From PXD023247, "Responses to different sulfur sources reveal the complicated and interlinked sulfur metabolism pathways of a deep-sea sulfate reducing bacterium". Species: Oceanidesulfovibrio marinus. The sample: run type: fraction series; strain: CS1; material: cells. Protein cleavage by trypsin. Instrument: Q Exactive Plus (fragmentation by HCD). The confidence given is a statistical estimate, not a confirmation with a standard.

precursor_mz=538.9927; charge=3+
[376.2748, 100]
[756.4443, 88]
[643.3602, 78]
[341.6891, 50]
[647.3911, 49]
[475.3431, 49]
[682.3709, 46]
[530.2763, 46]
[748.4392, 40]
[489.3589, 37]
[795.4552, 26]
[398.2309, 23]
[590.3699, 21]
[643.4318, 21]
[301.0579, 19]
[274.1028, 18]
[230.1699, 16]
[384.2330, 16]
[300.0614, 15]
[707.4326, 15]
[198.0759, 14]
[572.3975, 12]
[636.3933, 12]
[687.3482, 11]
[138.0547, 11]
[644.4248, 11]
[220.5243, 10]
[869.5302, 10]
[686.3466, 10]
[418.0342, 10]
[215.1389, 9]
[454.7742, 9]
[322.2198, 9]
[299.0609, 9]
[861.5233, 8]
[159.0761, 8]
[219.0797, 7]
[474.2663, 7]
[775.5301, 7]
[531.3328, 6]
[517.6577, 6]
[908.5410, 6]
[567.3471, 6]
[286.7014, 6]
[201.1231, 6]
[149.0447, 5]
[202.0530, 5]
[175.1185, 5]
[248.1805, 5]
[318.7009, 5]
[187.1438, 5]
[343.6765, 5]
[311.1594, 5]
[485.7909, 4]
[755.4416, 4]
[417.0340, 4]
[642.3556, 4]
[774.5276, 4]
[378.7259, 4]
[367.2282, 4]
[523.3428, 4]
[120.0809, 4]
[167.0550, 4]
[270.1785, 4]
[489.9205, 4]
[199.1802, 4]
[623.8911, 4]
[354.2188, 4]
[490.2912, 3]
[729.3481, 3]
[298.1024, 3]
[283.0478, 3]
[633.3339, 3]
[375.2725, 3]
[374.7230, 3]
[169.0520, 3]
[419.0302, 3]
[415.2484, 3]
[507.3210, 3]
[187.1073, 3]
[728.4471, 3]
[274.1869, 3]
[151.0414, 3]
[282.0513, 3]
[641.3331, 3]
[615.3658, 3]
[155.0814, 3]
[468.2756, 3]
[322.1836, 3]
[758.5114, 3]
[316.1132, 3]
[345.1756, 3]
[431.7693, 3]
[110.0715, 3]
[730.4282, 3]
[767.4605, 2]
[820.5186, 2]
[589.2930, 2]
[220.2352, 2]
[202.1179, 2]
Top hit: (+229.16)-HTVDIIAM(+15.99)LK(+229.16)
Match probability: 99%
Mods: a TMT 6/10/11-plex tag on the N-terminus, oxidation on M8 and a TMT 6/10/11-plex tag on K10; Formula: C67[13C]8H129N15[15N]2O19S; Precursor error: -1.1 ppm; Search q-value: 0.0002; Protein match: DUF1844 domain-containing protein (DQK91_03335, A0A6P1ZJ41); Position in protein: 73-82; Protein's organism: Oceanidesulfovibrio marinus; Observed mass: 1613.956 Da; Order not fixed by the main ion series: none
Peak labels: 376.27 y1 | 489.36 y2 | 636.39 y3 | 318.70 y3^2+ | 707.43 y4 | 354.22 y4^2+ | 820.52 y5 | 367.23 b1 | 468.28 b2 | 567.35 b3 | 682.37 b4 | 341.69 b4^2+ | 795.46 b5 | 398.23 b5^2+ | 908.54 b6 | 454.77 b6^2+ | 490.29 b7^2+ | 572.40 y3-64 | 286.70 y3-64^2+ | 643.43 y4-64 | 322.22 y4-64^2+ | 767.46 a5 | 517.66 precursor-64^3+ | 110.07 immonium H | 230.17 intact tag